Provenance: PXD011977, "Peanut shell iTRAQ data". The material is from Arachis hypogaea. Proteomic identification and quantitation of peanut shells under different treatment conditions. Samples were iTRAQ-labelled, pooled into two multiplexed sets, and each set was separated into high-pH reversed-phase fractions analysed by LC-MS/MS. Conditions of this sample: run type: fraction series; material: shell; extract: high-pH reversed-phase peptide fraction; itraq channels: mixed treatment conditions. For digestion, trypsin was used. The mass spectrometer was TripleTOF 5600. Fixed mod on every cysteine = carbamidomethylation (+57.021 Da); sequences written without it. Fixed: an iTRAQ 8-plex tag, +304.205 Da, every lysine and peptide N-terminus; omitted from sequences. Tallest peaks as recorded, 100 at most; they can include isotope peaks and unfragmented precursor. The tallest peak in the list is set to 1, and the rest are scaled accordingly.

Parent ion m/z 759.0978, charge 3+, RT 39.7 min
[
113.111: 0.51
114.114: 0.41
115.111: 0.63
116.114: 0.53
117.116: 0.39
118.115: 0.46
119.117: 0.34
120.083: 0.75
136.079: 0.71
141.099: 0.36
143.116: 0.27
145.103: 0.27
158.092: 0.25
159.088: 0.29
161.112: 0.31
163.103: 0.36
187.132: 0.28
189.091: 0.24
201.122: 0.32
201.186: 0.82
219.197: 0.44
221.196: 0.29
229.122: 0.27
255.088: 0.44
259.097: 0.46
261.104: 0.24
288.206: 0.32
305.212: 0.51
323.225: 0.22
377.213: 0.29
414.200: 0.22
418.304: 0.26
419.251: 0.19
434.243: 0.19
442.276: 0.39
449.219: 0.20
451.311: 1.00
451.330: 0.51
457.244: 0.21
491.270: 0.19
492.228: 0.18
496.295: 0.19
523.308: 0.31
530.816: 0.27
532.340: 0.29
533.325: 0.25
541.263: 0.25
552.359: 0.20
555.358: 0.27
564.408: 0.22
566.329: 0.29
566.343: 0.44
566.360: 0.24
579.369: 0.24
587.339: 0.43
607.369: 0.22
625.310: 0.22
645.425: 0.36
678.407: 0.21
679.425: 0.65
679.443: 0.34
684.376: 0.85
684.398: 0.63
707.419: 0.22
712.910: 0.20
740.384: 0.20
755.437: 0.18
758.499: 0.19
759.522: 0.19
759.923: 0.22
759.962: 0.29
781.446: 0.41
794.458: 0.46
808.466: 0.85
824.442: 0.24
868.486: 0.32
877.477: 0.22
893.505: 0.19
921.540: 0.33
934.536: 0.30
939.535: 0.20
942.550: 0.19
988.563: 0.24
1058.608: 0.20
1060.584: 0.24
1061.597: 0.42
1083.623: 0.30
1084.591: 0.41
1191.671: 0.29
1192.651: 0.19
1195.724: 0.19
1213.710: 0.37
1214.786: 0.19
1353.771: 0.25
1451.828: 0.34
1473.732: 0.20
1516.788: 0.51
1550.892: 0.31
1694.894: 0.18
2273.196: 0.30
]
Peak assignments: 451.311 -> y1, 808.466 -> y4, 679.425 -> y3, 115.111 -> tag reporter, 684.398 -> b3, 116.114 -> tag reporter, 113.111 -> tag reporter, 305.212 -> cleaved tag, 118.115 -> tag reporter, 566.343 -> y2, 587.339 -> b8-H2O++, 114.114 -> tag reporter, 781.446 -> b4, 117.116 -> tag reporter, 442.276 -> b1, 119.117 -> tag reporter, 921.540 -> y5, 555.358 -> b2, 496.295 -> b6++
Likeliest peptide: HLEPPLSIYLELDK
Chance of being right: 99%
Other possibilities: none
Mods: only the fixed ones | Elemental formula: C92[13C]14H171N23[15N]2O29 | Theoretical neutral mass: 2274.3085 Da | Explained intensity: 28% | Backbone bonds with an ion: 10 of 13 | Order taken from the database: P5-L6, S7-Y9